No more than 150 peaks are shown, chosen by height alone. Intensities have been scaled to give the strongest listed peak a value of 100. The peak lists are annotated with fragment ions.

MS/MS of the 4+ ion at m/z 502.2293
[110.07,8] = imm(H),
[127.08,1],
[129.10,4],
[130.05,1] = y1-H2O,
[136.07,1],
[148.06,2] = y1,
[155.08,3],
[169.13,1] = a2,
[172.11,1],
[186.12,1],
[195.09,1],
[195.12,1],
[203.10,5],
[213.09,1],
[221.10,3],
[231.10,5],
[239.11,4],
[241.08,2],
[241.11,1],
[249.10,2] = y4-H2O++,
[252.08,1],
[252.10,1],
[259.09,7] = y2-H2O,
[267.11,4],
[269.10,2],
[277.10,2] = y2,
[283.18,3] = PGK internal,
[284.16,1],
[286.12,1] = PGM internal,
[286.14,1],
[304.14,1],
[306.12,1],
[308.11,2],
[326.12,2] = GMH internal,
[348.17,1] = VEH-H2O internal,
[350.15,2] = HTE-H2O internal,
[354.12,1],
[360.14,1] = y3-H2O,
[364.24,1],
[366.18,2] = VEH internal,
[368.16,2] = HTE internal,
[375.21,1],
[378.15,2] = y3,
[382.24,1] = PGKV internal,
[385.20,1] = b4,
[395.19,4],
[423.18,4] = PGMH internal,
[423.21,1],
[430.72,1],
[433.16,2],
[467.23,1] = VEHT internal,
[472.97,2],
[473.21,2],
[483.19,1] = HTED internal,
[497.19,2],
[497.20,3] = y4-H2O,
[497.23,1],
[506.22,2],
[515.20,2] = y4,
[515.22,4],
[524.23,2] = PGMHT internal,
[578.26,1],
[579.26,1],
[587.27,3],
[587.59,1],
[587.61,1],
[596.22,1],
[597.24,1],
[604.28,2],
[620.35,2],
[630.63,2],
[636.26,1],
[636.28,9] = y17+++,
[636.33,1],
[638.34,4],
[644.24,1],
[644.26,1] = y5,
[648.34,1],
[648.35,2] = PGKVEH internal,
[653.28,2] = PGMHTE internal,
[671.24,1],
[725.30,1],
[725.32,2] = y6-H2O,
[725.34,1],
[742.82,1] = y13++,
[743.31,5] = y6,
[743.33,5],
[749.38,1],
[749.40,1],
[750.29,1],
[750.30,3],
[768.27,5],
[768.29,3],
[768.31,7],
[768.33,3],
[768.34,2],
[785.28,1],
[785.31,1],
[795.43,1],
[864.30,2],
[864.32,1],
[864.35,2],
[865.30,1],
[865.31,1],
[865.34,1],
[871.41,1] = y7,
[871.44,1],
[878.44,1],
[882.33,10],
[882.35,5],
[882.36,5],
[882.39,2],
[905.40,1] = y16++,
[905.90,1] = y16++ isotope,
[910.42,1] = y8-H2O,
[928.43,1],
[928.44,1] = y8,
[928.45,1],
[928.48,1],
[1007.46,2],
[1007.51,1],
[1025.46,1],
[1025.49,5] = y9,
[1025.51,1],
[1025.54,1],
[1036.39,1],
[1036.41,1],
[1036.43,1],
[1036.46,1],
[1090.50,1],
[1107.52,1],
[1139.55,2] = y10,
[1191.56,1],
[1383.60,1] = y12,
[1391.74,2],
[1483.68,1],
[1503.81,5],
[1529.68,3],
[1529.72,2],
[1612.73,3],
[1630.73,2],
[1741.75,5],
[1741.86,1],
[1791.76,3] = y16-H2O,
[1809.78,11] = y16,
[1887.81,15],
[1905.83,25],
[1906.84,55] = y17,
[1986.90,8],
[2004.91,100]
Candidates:
- VPGMHTEDNPGKVEHTEE 99%
Mods: none
Calculated mass: 2004.8847 Da
Intensity explained: 32%
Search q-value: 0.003
From protein: Interferon gamma receptor 1 (IFNGR1, P15260)
Position in protein: 331-348
Protein's organism: Homo sapiens
Neutral mass: 2004.888 Da
Residues whose order the peaks leave open: G3-M4, E7-D8

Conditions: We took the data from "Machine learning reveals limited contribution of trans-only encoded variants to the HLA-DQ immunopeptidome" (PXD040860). Sampled organism(s): Homo sapiens. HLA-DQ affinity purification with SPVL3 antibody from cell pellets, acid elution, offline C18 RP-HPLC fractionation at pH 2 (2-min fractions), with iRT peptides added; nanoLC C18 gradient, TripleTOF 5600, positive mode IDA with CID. Sample details: run type: fraction series; strain: IHW09075; material: HLA-homozygous B lymphoblastoid cells; medium: RPMI with 15% fetal bovine serum and sodium pyruvate; extract: HLA-DQ-bound peptides (SPVL3 antibody affinity eluate); fraction: RP-HPLC fraction 16. Undigested sample; no protease applied. The instrument was TripleTOF 5600.